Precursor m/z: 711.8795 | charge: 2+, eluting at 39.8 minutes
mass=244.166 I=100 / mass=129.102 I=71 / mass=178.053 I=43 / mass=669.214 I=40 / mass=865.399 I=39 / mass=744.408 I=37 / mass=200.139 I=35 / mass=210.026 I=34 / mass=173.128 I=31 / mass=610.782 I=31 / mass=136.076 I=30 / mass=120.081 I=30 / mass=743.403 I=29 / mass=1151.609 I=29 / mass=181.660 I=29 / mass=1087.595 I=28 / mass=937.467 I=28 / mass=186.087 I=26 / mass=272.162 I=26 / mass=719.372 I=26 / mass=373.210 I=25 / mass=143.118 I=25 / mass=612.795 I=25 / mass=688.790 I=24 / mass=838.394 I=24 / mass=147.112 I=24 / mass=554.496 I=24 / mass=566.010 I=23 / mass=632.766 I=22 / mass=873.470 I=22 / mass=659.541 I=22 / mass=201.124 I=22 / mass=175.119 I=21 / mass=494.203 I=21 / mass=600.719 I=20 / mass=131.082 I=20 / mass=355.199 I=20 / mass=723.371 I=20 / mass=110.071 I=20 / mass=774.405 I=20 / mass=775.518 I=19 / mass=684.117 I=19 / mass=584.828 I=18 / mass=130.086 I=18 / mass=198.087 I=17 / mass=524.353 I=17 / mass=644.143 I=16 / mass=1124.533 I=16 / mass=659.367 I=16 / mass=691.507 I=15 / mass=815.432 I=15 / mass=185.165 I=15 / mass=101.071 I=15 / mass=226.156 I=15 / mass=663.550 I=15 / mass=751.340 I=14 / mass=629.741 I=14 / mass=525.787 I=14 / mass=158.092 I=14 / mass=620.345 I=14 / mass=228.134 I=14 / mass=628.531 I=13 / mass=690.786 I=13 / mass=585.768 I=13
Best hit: [Carbamidomethyl]-TLTLVDTGIGM[Oxidation]TK 70%
Precursor neutral mass: 1421.744 Da
Ions assigned: {"147.11": "y1", "723.37": "y7", "838.39": "y8", "937.47": "y9", "525.79": "y10²⁺", "1151.61": "y11", "272.16": "b2", "373.21": "b3", "129.10": "y1-H2O", "130.09": "y1-NH3", "774.41": "y8-CH4SO", "873.47": "y9-CH4SO", "1087.60": "y11-CH4SO", "355.20": "b3-H2O", "131.08": "a1", "244.17": "a2", "228.13": "internal-GIG"}

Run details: Organism(s): Mus musculus. Sample conditions: material: keratinocytes; genotype: Cre-inducible TurboID-MAP3K1 transgenic. Digestion: trypsin. Mass spectrometer: Orbitrap Eclipse. Fragmentation method: HCD.